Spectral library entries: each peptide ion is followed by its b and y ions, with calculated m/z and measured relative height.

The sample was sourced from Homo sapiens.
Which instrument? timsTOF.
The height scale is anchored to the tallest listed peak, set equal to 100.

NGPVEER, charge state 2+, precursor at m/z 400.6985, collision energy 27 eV
175.119 50 y1
304.162 100 y2
368.193 33 b4
433.204 62 y3
497.235 31 b5
626.278 39 b6

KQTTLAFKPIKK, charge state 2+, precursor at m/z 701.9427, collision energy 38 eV
275.208 32 y2
358.208 40 b3
459.256 100 b4
485.345 58 y4
572.340 35 b5
613.440 81 y5
760.508 42 y6
790.446 50 b7
831.545 23 y7
918.541 35 b8
944.629 43 y8
1128.678 32 b10
1146.724 15 y10
1274.783 15 y11

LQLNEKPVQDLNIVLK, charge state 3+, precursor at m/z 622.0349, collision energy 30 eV
242.150 68 b2
355.234 36 b3
359.265 38 y3
472.349 6 y4
525.801 79 b9^2
583.314 39 b10^2
586.392 34 y5
633.893 29 y11^2
639.856 42 b11^2
696.878 88 b12^2
698.414 29 y12^2
699.476 54 y6
755.435 95 y13^2
811.977 100 y14^2
814.503 41 y7
859.496 12 b15^2
876.007 62 y15^2
942.562 7 y8
1041.630 17 y9
1138.683 20 y10